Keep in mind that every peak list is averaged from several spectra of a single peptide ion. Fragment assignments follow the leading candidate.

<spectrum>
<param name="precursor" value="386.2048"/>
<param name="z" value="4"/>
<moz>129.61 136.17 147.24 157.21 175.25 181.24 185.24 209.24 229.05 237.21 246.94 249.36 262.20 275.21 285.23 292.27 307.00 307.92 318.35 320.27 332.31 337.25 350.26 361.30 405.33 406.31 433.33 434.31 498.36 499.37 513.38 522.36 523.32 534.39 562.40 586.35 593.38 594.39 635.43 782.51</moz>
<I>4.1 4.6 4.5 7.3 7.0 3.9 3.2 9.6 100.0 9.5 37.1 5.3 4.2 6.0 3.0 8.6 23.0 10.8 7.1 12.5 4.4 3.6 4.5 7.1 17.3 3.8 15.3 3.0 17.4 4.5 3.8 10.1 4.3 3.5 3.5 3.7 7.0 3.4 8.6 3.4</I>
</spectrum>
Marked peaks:
175.25  y(1)
262.20  y(2)
361.30  y(3)
181.24  y(3)^2
498.36  y(4)
635.43  y(5)
318.35  y(5)^2
782.51  y(6)
320.27  b(2)
433.33  b(3)
562.40  b(4)
157.21  y(1)-H2O
292.27  a(2)
405.33  a(3)
534.39  a(4)
136.17  immonium Y
434.31  b(3) M+1
499.37  y(4) M+1
Peptide call: RYIEPTFHHVSR (99%)
Monoisotopic mass: 1540.7899 Da
Cleavages seen: 9 of 11
Stretches of unproven order: R1-Y2, P5-T6

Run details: Organism(s): Zea mays. Peptide fragmentation: HCD. Fragment masses are of low resolution, good to about 0.5 m/z.